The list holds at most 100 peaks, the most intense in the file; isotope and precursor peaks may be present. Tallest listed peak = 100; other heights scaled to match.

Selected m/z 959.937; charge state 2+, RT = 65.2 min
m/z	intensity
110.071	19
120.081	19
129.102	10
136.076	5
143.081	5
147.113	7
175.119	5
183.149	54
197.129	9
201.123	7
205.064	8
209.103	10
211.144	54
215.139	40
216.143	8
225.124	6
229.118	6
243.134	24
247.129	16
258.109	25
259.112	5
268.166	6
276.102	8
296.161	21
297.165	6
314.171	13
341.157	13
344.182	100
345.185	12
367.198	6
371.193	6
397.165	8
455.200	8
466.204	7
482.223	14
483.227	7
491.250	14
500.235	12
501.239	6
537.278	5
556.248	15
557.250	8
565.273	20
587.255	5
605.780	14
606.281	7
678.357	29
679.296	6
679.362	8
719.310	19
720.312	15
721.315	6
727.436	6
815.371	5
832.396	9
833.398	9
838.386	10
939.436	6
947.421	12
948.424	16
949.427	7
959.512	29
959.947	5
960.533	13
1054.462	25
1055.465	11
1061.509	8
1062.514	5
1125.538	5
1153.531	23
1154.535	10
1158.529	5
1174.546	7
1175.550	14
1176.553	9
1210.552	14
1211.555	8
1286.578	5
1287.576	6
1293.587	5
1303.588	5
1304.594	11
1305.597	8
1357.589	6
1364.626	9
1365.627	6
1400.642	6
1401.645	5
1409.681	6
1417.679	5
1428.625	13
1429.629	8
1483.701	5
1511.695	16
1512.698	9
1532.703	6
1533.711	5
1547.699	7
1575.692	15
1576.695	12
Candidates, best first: {"HAGAEVIC[Carbamidomethyl]TDVGM[Oxidation]AFPLD": "very high"}
Chemical formula: C82H127N21O28S2; Intensity explained: 45%; Bonds covered: 13 of 17; Stretches of unproven order: H1-A2, G3-E5, L17-D18
Fragment ions:
110.071	imm H
120.081	imm F
209.103	b2
229.118	y2-H2O
247.129	y2
258.109	int(GAE)
259.112	int(GAE) iso1
276.102	int(GM[Oxidation]A)
344.182	y3
345.185	y3 iso1
466.204	b5
491.250	y4
537.278	a6
565.273	b6
605.780	b12^2
606.281	b12^2 iso1
678.357	b7
679.296	b13^2
679.362	b7 iso1
838.386	b8
939.436	b9
1054.462	b10
1055.465	b10 iso1
1125.538	a11
1153.531	b11
1154.535	b11 iso1
1210.552	b12
1211.555	b12 iso1
1293.587	b13-CH4SO
1357.589	b13
1364.626	b14-CH4SO
1365.627	b14-CH4SO iso1
1428.625	b14
1429.629	b14 iso1
1511.695	b15-CH4SO
1512.698	b15-CH4SO iso1
1547.699	a15
1575.692	b15
1576.695	b15 iso1

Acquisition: Protease: trypsin. Which instrument and fragmentation? Orbitrap Exploris 480 and HCD.